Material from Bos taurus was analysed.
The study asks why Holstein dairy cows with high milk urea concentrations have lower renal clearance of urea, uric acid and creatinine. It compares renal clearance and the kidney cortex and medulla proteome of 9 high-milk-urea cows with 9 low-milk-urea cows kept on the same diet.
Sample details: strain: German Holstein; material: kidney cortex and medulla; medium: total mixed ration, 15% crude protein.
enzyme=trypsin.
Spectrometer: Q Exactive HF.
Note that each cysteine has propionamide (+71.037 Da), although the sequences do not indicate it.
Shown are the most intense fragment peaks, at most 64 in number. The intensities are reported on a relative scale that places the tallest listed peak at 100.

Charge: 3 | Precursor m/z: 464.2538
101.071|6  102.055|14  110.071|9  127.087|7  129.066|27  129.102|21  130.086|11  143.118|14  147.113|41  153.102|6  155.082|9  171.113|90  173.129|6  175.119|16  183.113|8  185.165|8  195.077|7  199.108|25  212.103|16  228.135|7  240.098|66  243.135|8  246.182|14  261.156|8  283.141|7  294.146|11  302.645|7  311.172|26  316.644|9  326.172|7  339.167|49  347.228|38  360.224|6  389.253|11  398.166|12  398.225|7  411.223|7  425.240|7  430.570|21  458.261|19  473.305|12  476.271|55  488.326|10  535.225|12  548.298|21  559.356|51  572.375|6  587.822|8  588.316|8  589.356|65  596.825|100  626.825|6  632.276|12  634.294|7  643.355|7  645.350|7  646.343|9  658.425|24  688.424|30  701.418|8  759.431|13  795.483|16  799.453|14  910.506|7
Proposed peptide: TPPGQDHVAVTIR, probability 99%
Mods: none; Chemical formula: C60H99N19O19; Calculated monoisotopic mass: 1389.7365 Da; Error: +2.2 ppm; Explained intensity: 39%; Bond coverage: 9 of 12; Species: Bos taurus; Measured neutral mass: 1389.740 Da; Residues the ladder does not order: G4-Q5, A9-V10, T11-I12
Assigned peaks:
101.071|6(imm(Q))  102.055|14(?)  110.071|9(imm(H))  127.087|7(?)  129.066|27(?)  129.102|21(?)  130.086|11(?)  143.118|14(?)  147.113|41(?)  153.102|6(?)  155.082|9(?)  171.113|90(a2)  173.129|6(?)  175.119|16(y1)  183.113|8(?)  185.165|8(?)  195.077|7(?)  199.108|25(b2)  212.103|16(?)  228.135|7(?)  240.098|66(?)  243.135|8(?)  246.182|14(?)  261.156|8(?)  283.141|7(PGQ internal)  294.146|11(?)  302.645|7(?)  311.172|26(?)  316.644|9(?)  326.172|7(?)  339.167|49(?)  347.228|38(?)  360.224|6(?)  389.253|11(y3)  398.166|12(PGQD internal)  398.225|7(?)  411.223|7(?)  425.240|7(?)  430.570|21(y12(3+))  458.261|19(?)  473.305|12(?)  476.271|55(?)  488.326|10(?)  535.225|12(PGQDH internal)  548.298|21(y10(2+))  559.356|51(y5)  572.375|6(?)  587.822|8(y11-18(2+))  588.316|8(y11-17(2+))  589.356|65(?)  596.825|100(y11(2+))  626.825|6(?)  632.276|12(PPGQDH internal)  634.294|7(PGQDHV internal)  643.355|7(?)  645.350|7(y12(2+))  646.343|9(?)  658.425|24(y6)  688.424|30(?)  701.418|8(?)  759.431|13(?)  795.483|16(y7)  799.453|14(?)  910.506|7(y8)